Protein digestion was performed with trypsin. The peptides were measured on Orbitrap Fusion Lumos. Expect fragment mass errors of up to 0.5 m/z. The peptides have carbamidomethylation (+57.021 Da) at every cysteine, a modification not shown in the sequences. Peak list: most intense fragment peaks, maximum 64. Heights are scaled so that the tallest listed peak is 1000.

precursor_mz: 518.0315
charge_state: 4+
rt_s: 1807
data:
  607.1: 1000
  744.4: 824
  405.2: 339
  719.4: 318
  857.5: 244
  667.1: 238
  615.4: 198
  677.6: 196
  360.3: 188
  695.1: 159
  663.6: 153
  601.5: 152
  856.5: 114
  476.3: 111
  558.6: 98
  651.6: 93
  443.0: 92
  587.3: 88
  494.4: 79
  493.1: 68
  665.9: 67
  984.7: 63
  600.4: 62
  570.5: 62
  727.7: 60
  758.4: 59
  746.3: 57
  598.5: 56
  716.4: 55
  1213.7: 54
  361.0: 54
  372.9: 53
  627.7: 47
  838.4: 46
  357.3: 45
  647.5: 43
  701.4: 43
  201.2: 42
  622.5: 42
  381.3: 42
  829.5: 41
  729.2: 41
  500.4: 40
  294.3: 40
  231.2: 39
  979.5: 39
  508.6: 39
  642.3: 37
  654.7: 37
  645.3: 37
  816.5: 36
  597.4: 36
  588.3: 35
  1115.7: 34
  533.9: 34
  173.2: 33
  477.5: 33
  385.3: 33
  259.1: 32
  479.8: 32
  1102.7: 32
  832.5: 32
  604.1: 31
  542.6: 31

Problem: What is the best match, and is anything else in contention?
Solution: VREMVELPMKHPQIFSK, near certain

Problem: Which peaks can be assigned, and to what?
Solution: y3 +FSK = 381.3, y4 +I = 494.4, y5 +Q = 622.5, y6 +P = 719.4, y6 2+ = 360.3, y7 +H = 856.5, y8 +K = 984.7, y9 +M = 1115.7, y9 2+ = 558.6, y10 2+ +P = 607.1, y11 2+ +L = 663.6, y11 3+ = 443.0, b3 +VRE = 385.3, b5 +MV = 615.4, b6 +E = 744.4, b7 +L = 857.5, b10 +PMK = 1213.7, y4-H2O = 476.3, y16-H2O 3+ = 651.6, b5-H2O = 597.4, b11-H2O 2+ = 667.1, a3 = 357.3, a7 = 829.5, y10 3+ or b10 3+ = 405.2, y4-H2O 13C = 477.5

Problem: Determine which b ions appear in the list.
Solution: b3, b5, b6, b7 and b10.

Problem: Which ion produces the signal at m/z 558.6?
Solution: m/z 558.6 is labelled y9 2+, which refers to the last 9 residues (MKHPQIFSK), charge 2+.

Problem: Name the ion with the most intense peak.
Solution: m/z 607.1 is identified as y10 2+, representing the last 10 residues (PMKHPQIFSK), charge 2+.

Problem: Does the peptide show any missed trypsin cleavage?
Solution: The sequence shows 2: after R2 and K10.